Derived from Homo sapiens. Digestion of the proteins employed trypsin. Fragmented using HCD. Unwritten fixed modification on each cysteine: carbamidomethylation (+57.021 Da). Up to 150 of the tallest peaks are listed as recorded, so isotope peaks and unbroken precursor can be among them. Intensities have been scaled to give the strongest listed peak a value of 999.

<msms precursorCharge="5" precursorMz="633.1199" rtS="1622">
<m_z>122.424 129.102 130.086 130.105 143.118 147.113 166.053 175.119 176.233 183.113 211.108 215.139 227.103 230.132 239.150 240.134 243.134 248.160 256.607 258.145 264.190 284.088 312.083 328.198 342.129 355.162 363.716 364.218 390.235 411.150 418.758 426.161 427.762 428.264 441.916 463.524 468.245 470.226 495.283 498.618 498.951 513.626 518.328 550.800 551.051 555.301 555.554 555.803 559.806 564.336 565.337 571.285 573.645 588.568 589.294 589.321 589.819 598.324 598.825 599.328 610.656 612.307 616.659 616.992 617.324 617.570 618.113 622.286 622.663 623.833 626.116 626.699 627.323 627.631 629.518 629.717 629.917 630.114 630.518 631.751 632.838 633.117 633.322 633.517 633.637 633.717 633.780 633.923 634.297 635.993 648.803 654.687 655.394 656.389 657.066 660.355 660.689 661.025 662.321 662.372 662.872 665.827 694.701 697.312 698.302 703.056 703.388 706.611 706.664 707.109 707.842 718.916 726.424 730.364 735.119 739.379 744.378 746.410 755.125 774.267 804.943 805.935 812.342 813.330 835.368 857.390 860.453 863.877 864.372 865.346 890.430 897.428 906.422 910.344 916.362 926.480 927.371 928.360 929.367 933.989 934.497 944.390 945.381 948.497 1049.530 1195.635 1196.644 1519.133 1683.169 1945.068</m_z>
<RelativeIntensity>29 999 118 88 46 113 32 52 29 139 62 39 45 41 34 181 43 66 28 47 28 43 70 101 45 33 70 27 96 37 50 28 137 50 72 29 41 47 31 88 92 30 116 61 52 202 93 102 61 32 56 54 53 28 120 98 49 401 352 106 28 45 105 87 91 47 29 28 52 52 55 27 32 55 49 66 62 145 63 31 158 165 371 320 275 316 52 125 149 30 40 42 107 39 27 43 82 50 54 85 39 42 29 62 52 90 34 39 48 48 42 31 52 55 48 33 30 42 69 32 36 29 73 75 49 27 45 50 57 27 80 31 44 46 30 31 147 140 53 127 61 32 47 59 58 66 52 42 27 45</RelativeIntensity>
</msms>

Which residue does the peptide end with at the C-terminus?
The residue is lysine (K).

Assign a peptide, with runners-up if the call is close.
1) [Gln->pyro-Glu]-QVEKNDDDQKIEQDGIKPEDKAHKAATK	very strong

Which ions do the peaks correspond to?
[(147.11, "y1"), (248.16, "y2"), (390.24, "y4"), (518.33, "y5"), (655.39, "y6"), (328.20, "y6^2"), (726.42, "y7"), (363.72, "y7^2"), (427.76, "y8^2"), (1195.64, "y11"), (598.32, "y11^2"), (662.37, "y12^2"), (441.92, "y12^3"), (718.92, "y13^2"), (498.62, "y14^3"), (804.94, "y15^2"), (622.66, "y17^3"), (660.36, "y18^3"), (703.06, "y19^3"), (211.11, "b2"), (468.25, "b4"), (697.31, "b6"), (812.34, "b7"), (927.37, "b8"), (648.80, "b11^2"), (129.10, "y1-H2O"), (130.09, "y1-NH3"), (418.76, "y8-H2O^2"), (589.32, "y11-H2O^2"), (860.45, "y16-NH3^2"), (910.34, "b8-NH3"), (183.11, "a2"), (629.52, "p-H2O^5"), (629.72, "p-NH3^5"), (633.12, "p^5"), (342.13, "int PED"), (470.23, "int KPED"), (130.11, "y1-H2O+i"), (364.22, "y7^2+i"), (428.26, "y8^2+i"), (498.95, "y14^3+i"), (589.82, "y11-H2O^2+i"), (598.83, "y11^2+i"), (599.33, "y11^2+2i"), (629.92, "p-NH3^5+i"), (630.11, "p-NH3^5+2i"), (633.32, "p^5+i"), (633.52, "p^5+2i"), (633.72, "p^5+3i"), (660.69, "y18^3+i"), (661.03, "y18^3+2i"), (662.87, "y12^2+i"), (703.39, "y19^3+i"), (1196.64, "y11+i")]

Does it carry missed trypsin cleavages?
n = 4; after K4, K10, K21 and K24.

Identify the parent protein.
Neuromodulin (GAP43, P17677), residues 10 to 37.